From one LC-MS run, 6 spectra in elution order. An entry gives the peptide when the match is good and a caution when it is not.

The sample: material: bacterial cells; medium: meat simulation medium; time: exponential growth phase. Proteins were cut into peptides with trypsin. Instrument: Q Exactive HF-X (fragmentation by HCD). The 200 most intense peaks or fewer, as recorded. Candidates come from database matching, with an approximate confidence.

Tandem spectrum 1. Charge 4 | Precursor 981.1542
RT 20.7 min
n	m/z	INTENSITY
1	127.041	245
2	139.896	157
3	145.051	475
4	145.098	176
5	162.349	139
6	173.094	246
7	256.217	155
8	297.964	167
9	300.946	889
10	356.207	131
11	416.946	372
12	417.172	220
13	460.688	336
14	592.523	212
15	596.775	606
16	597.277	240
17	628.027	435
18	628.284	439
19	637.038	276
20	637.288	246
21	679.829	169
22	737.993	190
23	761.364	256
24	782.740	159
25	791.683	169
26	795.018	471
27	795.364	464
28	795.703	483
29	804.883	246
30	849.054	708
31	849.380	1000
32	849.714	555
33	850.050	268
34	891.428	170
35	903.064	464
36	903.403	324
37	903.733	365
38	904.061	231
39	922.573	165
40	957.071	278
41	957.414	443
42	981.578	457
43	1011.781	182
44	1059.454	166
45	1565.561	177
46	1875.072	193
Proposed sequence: no confident match
Observed mass: 3920.588 Da

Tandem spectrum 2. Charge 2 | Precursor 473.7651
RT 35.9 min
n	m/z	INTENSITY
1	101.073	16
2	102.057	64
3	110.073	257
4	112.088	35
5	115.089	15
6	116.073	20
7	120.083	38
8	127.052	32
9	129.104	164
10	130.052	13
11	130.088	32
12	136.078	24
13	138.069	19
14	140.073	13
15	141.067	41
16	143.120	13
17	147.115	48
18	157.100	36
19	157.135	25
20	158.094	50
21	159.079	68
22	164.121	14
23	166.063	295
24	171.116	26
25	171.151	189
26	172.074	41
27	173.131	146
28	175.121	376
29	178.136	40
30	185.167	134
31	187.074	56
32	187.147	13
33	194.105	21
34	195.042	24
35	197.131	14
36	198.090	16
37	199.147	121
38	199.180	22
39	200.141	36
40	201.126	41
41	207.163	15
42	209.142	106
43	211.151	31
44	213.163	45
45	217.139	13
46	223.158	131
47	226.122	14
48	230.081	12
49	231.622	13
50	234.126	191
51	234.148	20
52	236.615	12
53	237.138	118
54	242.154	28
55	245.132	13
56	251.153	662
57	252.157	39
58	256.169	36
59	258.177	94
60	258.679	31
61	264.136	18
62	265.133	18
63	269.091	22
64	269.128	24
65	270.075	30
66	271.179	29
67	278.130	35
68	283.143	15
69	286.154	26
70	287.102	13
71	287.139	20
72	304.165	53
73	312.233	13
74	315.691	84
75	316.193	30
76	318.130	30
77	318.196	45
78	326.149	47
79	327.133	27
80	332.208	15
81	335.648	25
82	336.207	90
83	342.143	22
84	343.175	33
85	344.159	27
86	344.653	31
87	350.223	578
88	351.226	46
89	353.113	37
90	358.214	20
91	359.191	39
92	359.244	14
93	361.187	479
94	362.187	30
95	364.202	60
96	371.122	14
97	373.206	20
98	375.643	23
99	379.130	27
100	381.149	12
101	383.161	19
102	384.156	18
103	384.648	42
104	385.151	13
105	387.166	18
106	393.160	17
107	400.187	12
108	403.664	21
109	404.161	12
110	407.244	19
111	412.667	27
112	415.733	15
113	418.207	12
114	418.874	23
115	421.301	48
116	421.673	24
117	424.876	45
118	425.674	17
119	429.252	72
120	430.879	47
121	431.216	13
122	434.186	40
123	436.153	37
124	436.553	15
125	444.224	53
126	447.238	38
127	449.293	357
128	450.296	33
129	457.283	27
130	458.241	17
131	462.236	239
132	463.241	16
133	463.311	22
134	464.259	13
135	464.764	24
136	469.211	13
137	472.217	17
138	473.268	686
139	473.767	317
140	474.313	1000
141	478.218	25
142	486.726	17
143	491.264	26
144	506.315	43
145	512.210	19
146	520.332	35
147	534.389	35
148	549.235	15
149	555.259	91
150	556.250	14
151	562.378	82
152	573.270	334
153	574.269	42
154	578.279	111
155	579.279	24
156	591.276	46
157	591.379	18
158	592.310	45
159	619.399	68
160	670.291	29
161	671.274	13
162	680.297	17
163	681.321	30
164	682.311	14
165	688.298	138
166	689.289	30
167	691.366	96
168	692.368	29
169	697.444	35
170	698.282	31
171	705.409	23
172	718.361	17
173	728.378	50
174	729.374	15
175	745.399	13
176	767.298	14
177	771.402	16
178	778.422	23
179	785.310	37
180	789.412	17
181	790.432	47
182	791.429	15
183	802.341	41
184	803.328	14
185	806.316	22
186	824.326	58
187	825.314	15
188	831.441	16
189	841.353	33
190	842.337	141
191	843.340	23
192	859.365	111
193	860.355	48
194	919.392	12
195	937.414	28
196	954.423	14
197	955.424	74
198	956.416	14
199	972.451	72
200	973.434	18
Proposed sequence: unknown
Observed mass: 945.516 Da

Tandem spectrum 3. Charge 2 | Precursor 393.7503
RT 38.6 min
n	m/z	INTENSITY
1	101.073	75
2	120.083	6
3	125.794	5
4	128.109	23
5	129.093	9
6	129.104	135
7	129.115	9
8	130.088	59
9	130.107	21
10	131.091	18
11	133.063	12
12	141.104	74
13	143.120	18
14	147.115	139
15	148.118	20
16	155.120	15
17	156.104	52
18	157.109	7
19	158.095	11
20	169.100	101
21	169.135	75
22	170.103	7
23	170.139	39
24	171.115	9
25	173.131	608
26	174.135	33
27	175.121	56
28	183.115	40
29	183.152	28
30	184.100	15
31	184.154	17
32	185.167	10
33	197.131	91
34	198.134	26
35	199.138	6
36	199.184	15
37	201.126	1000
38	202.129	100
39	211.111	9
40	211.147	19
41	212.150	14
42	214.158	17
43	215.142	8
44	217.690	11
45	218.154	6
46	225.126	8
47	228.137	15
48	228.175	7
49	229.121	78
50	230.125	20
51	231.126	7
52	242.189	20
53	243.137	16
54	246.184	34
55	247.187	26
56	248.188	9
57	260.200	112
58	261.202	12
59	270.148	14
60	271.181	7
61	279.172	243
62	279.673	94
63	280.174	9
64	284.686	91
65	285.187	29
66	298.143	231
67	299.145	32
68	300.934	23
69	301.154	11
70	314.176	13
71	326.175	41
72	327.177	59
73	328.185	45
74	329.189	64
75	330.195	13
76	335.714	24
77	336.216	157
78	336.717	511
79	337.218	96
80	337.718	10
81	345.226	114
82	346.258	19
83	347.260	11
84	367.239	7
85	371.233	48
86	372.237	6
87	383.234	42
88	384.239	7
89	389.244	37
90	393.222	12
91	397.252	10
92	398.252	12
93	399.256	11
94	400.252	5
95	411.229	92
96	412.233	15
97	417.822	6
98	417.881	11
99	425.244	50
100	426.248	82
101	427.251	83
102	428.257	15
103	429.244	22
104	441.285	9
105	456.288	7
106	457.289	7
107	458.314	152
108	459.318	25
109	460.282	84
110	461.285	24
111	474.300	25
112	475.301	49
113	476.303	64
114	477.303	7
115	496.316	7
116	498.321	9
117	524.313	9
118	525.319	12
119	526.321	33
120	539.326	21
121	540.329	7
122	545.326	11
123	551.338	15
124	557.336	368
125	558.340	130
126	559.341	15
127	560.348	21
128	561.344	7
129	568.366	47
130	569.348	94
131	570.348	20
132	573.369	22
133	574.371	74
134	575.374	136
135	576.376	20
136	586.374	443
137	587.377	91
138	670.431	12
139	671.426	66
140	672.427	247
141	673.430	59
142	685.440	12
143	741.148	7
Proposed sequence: TVQIGLR - moderate, 80% / another sequence or form - very weak, 20%
Observed mass: 785.486 Da
Explained peaks: 101.073 (imm(Q)); 129.115 (imm(R)); 157.109 (y1-18); 158.095 (y1-17); 173.131 (a2); 174.135 (a2 M+1); 175.121 (y1); 183.115 (b2-18); 201.126 (b2); 202.129 (b2 M+1); 271.181 (y2-17); 329.189 (b3); 330.195 (b3 M+1); 345.226 (y3); 425.244 (b4-17); 441.285 (y4-17); 458.314 (y4); 459.318 (y4 M+1); 569.348 (y5-17); 570.348 (y5-17 M+1); 586.374 (y5); 587.377 (y5 M+1); 685.440 (y6)
Likely also present: DIPAELK (2+), giving 147.115 (y1); 229.121 (b2); 260.200 (y2); 326.175 (b3); 389.244 (y3); 460.282 (y4); 557.336 (y5)

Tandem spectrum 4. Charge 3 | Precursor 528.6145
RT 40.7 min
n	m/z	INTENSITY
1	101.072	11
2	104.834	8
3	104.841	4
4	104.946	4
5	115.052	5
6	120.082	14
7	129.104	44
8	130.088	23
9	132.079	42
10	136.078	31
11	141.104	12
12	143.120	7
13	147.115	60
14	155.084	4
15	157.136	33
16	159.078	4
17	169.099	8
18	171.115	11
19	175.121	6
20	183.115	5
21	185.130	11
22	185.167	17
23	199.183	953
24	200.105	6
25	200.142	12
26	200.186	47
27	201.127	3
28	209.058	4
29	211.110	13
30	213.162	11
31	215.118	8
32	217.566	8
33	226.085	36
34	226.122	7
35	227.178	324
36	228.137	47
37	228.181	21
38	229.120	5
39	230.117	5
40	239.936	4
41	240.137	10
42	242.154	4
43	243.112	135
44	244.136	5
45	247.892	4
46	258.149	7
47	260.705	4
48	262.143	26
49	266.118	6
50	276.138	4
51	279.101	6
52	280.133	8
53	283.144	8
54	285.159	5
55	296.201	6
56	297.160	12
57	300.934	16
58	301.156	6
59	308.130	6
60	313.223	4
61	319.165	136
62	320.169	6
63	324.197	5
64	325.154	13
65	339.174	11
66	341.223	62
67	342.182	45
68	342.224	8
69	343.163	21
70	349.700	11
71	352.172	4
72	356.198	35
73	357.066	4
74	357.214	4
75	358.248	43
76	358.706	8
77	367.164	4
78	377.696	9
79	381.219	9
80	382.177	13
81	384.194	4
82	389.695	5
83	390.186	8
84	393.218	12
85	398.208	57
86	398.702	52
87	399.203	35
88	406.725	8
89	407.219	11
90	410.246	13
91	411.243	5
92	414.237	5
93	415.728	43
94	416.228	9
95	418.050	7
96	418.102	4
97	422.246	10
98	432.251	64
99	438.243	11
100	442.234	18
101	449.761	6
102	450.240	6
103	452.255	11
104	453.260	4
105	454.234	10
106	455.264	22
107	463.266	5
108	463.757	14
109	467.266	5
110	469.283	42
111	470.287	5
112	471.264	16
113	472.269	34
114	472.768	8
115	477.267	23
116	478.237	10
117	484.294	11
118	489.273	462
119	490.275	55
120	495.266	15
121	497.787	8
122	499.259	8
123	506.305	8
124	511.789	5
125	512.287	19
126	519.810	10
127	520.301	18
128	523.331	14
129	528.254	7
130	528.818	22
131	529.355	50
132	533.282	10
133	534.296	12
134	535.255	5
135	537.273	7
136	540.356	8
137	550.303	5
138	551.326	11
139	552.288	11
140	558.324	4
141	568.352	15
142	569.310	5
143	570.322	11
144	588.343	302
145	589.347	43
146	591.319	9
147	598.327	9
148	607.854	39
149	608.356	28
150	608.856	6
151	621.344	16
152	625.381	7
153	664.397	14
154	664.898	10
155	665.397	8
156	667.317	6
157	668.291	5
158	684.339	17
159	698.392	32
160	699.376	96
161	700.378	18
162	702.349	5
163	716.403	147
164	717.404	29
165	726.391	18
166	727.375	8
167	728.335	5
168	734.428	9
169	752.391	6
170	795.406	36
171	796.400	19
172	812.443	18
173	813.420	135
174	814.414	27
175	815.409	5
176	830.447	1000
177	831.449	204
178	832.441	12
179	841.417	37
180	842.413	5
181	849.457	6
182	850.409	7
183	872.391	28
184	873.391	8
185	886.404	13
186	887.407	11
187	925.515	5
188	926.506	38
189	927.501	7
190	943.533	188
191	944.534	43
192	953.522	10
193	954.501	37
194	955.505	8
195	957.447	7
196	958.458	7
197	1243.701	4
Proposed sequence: not identified
Observed mass: 1582.822 Da

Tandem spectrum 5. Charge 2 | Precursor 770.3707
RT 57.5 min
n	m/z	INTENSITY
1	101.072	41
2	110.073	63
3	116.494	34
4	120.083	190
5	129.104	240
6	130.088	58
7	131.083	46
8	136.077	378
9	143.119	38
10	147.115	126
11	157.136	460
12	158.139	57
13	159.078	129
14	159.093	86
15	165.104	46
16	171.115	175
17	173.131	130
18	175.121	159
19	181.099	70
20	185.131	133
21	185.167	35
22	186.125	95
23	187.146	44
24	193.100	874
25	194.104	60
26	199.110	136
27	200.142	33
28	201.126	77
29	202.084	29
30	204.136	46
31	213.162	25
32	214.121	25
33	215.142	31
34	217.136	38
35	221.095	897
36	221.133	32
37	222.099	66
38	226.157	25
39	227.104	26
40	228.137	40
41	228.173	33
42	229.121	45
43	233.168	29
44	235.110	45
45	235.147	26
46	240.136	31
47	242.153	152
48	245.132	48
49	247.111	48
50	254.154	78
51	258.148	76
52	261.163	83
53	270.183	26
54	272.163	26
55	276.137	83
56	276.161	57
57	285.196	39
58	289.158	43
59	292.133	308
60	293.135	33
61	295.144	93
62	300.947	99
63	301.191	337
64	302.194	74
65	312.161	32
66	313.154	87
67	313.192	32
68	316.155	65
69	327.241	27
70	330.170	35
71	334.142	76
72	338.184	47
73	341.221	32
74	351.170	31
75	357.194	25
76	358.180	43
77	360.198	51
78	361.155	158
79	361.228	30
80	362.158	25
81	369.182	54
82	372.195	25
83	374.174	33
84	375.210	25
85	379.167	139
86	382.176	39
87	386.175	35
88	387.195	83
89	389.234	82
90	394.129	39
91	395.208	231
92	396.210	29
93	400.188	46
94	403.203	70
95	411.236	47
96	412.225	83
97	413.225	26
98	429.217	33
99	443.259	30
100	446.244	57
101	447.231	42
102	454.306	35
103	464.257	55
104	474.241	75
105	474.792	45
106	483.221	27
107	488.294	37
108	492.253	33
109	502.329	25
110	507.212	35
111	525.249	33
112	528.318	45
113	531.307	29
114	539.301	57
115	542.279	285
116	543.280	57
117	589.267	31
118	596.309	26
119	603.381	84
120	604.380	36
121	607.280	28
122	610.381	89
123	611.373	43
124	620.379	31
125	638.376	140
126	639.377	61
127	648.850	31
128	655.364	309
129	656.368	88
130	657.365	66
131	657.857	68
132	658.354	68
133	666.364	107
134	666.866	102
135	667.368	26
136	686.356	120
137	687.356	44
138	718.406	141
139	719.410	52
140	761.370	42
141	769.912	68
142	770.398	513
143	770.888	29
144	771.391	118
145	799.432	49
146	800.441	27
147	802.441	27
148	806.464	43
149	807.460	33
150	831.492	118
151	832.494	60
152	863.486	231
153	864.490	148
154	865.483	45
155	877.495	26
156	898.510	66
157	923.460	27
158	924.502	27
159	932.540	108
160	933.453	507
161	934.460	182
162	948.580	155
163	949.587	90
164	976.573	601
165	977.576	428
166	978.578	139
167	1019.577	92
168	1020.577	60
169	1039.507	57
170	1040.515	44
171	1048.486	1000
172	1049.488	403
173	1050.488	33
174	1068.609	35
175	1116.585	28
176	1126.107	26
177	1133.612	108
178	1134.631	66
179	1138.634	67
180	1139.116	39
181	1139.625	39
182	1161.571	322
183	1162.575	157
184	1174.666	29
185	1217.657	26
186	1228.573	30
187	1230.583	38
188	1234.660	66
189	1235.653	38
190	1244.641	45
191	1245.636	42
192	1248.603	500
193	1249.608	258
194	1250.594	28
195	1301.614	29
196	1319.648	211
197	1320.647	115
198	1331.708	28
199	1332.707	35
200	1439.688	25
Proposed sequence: GYASLDYDIFGYR - very strong, 98%
Formula: C72H98N16O22
Organism: Leuconostoc gasicomitatum
Observed mass: 1538.727 Da
Explained peaks: 120.083 (imm(F)); 131.083 (int. AS-28); 136.077 (imm(Y)); 159.078 (int. AS); 173.131 (int. SL-28); 175.121 (y1); 193.100 (a2); 194.104 (a2 M+1); 201.126 (int. SL); 221.095 (b2); 222.099 (b2 M+1); 229.121 (int. LD); 233.168 (int. IF-28); 235.110 (int. YA); 254.154 (int. ASL-18); 261.163 (int. IF); 272.163 (int. ASL); 292.133 (b3); 293.135 (b3 M+1); 316.155 (int. SLD); 338.184 (y2); 351.170 (a4); 361.155 (b4-18); 362.158 (b4-18 M+1); 379.167 (b4); 387.195 (int. ASLD); 394.129 (int. DYD); 395.208 (y3); 396.210 (y3 M+1); 464.257 (a5); 474.241 (b5-18); 492.253 (b5); 507.212 (int. LDYD); 525.249 (y4-17); 542.279 (y4); 543.280 (y4 M+1); 589.267 (b6-18); 607.280 (b6); 655.364 (y5); 656.368 (y5 M+1); 657.365 (y5 M+2); 761.370 (parent-18^2); 933.453 (y7); 934.460 (y7 M+1); 1048.486 (y8); 1049.488 (y8 M+1); 1050.488 (y8 M+2); 1161.571 (y9); 1162.575 (y9 M+1); 1230.583 (y10-18); 1248.603 (y10); 1249.608 (y10 M+1); 1319.648 (y11); 1320.647 (y11 M+1)

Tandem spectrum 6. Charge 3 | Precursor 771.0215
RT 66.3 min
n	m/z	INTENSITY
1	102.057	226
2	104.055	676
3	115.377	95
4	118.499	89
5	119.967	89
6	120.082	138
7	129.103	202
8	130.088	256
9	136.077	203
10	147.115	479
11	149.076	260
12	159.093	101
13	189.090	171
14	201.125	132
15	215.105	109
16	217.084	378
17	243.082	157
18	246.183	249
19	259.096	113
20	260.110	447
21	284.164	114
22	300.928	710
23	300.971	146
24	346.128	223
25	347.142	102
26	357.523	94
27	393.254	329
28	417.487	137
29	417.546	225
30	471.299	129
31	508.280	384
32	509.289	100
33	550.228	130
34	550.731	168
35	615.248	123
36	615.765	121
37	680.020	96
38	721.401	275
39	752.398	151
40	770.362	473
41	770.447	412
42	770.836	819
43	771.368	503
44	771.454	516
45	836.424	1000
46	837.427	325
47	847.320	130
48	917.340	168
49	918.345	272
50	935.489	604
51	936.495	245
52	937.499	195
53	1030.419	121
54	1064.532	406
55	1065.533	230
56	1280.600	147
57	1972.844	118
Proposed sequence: no reliable match
Observed mass: 2310.043 Da